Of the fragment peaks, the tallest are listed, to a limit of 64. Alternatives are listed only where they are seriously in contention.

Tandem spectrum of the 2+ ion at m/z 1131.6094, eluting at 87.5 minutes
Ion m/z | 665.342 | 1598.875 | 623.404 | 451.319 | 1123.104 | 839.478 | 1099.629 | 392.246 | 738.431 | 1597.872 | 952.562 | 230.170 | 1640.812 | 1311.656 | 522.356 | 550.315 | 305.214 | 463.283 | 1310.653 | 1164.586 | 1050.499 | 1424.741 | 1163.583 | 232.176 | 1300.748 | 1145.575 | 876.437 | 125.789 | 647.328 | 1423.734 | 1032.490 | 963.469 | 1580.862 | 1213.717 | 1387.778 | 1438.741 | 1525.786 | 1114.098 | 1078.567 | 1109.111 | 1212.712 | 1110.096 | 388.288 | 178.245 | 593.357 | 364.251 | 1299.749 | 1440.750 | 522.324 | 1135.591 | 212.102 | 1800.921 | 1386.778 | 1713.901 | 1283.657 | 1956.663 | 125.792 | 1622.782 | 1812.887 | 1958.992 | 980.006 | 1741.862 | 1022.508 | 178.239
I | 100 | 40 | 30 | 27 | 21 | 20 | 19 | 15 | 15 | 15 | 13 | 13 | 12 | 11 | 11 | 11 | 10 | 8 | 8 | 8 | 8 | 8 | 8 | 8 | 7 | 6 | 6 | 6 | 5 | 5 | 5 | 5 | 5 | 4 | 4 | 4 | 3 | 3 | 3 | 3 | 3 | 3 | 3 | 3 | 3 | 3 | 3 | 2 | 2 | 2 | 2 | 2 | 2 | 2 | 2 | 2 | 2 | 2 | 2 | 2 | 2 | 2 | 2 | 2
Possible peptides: {"(+304.21)-SASDPNSSIFLTDTAK(+304.21)": "almost certain"}
Modifications: a TMTpro tag on the N-terminus and a TMTpro tag on K16; Molecular formula: C86[13C]14H162N20[15N]4O34; Precursor error: +0.3 ppm; Share of listed intensity explained: 75%; Bonds covered: 14 of 15; Protein match: Tryptophan--tRNA ligase, cytoplasmic (WARS1, P23381); Position in protein: 351-366; Termini: one end was not made by the enzyme; Stretches of unproven order: P5-N6
Fragment assignments: 212.102 (int(PN)); 305.214 (whole tag); 364.251 (a1); 392.246 (b1); 451.319 (y1); 463.283 (b2); 522.324 (a3); 522.356 (y2); 550.315 (b3); 623.404 (y3); 647.328 (b4-H2O); 665.342 (b4); 738.431 (y4); 839.478 (y5); 876.437 (b6); 952.562 (y6); 963.469 (b7); 1022.508 (a8); 1032.490 (b8-H2O); 1050.499 (b8); 1099.629 (y7); 1123.104 (p-NH3++); 1135.591 (a9); 1145.575 (b9-H2O); 1163.583 (b9); 1164.586 (b9 13C); 1212.712 (y8); 1213.717 (y8 13C); 1299.749 (y9); 1310.653 (b10); 1311.656 (b10 13C); 1386.778 (y10); 1423.734 (b11); 1424.741 (b11 13C); 1597.872 (y12); 1622.782 (b13-NH3)

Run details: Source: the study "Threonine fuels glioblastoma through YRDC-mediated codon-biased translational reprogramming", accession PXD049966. Species sampled: Homo sapiens. Sample conditions: strain: GSC456; material: glioblastoma stem cells; health: glioblastoma; fraction: 04. Digested with trypsin. Instrument used: Orbitrap Fusion Lumos. Fragmentation used: HCD.